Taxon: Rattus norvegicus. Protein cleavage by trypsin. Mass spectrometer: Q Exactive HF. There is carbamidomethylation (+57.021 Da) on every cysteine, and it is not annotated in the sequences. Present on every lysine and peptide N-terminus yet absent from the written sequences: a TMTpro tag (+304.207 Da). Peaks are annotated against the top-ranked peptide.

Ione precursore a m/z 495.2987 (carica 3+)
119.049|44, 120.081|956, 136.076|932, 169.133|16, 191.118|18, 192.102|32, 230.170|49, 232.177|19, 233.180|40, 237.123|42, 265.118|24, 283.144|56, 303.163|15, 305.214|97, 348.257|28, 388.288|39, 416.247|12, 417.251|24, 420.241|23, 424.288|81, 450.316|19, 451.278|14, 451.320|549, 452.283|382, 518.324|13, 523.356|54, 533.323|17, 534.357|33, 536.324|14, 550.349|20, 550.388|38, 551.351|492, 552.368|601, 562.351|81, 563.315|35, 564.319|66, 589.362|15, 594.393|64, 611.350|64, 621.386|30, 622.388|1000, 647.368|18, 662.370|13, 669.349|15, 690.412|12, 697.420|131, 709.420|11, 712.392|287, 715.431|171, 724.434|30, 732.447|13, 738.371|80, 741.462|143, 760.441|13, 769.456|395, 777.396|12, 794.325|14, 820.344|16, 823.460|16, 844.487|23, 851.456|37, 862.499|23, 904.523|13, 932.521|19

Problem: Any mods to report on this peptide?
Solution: No, none.

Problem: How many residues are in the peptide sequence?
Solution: Peptide length = 7 residues.

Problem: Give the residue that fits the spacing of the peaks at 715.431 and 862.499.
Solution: The gap is 147.068, which matches phenylalanine (F), residue mass 147.068.

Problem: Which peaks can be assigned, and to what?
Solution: b3 622.388, imm(F) 120.081, imm(Y) 136.076, y2 552.368, y1 451.320, b2 551.351, b4 769.456, b1 452.283, y3 715.431, a4 741.462, y3-H2O 697.420, cleaved tag 305.214, a1 424.288, a3 594.393, a2 523.356, internal YT-CO 237.123, y2-H2O 534.357, internal YT 265.118, y4-H2O 844.487, y4 862.499, b5 932.521, a5 904.523

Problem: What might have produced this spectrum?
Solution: FVAFYTK
P(correct): 0.99

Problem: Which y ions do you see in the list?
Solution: y1, y2, y3 and y4.